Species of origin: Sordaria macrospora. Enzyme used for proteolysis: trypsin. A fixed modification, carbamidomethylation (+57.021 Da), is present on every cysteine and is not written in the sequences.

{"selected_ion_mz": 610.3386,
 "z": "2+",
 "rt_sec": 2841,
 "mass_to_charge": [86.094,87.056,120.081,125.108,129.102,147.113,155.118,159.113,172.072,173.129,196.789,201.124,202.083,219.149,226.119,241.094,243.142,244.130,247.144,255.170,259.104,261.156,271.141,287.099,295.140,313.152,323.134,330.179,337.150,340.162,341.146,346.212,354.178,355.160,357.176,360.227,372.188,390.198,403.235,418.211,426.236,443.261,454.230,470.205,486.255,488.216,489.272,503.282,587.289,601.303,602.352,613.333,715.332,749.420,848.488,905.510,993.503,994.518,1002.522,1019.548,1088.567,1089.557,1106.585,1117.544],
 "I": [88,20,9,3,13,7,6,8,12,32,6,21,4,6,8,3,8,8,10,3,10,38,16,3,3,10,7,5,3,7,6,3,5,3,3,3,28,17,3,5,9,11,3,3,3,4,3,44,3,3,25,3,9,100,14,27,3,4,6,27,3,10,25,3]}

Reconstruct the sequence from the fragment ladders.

The neutral mass is 1218.663 Da for the 2+ precursor at m/z 610.3386.

y series, C-terminal end first, starting from the mass of water plus a proton (19.018):
y1 147.113: +128.095 = K
y2 261.156: +114.043 = N
y3 390.198: +129.042 = E
y4 503.282: +113.084 = L/I
y5 602.352: +99.070 = V
y6 749.420: +147.068 = F
y7 848.488: +99.068 = V
y8 905.510: +57.022 = G
y9 1019.548: +114.038 = N
y10 1106.585: +87.037 = S
Taking the last y ion from MH+ leaves 113.08 = L/I

From a start of one proton (1.007), the b ions read from the N-terminal end:
b2 201.124: +200.117 = possibly L/I + S, or T + V (order not shown)
b4 372.188: +171.064 = possibly G + N (order not shown)

The matched peptide is LSNGVFVLENK, calculated mass 1218.661 Da. These steps cannot tell L from I.

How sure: near certain
Annotated peaks:
y6: 749.420
y4: 503.282
y2: 261.156
a2: 173.129
b4: 372.188
y9: 1019.548
y8: 905.510
y5: 602.352
y10: 1106.585
b2: 201.124
imm. N: 87.056
y3: 390.198
internal NGV: 271.141
y7: 848.488
y1-18: 129.102
internal NG: 172.072
internal SNG: 259.104
y10-17: 1089.557
internal VF: 247.144
imm. F: 120.081
y2-17: 244.130
y1: 147.113
y9-17: 1002.522
internal VF-28: 219.149
internal NGVF: 418.211
b4-18: 354.178
internal SN: 202.083
internal FVL: 360.227
b5-17: 454.230
internal LEN: 357.176
internal FVLE: 489.272
internal SNG-18: 241.094
b4-17: 355.160
b6-17: 601.303
y10-18: 1088.567
y4-17: 486.255
internal VFV: 346.212
internal GVFV: 403.235